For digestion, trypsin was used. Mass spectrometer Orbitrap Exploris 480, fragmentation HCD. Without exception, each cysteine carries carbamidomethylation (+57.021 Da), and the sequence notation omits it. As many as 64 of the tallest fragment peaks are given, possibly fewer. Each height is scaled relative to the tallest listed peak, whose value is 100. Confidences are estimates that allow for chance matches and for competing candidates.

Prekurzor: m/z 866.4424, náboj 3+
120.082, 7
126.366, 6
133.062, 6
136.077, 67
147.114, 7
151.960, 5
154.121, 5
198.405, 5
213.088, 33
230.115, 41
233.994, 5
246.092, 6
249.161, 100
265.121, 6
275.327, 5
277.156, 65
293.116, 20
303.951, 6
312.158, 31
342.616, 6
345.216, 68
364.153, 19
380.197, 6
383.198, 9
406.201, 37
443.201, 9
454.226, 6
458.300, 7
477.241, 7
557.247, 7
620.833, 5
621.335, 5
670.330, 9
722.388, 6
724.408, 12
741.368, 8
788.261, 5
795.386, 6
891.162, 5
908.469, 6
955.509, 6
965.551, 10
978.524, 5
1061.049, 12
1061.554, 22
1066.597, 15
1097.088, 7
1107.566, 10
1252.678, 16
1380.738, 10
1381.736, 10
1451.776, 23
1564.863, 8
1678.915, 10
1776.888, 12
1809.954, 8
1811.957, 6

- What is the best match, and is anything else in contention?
  IYEAPDVMNLAQWTLQHEIPTK
How sure: near certain
Not ruled out: n/a

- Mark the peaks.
  Imm-Y at 136.077, y1 at 147.114, internal PD at 213.088, internal MN at 246.092, a2 at 249.161, internal YE-CO at 265.121, b2 at 277.156, internal YE at 293.116, internal PDV at 312.158, y3 at 345.216, internal YEA at 364.153, internal HEI at 380.197, internal APDV at 383.198, b3 at 406.201, internal PDVM at 443.201, y4 at 458.300, b4 at 477.241, internal PDVMN at 557.247, internal PDVMNL at 670.330, y6 at 724.408, y8 at 965.551, y18^2 at 1061.049, y18^2 13C at 1061.554, y9 at 1066.597, y10 at 1252.678, y11 at 1380.738, y11 13C at 1381.736, y12 at 1451.776, y13 at 1564.863, y14 at 1678.915, y15 at 1809.954

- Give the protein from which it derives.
  Nucleoporin SEH1 (LOC113505304, A0A7E5WSG7), residues 150 to 171.

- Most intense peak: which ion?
  At m/z 249.161: a2, corresponding to the first 2 residues (IY), charge 1+, minus CO.

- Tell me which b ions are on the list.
  b2, b3 and b4.

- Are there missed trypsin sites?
  Zero.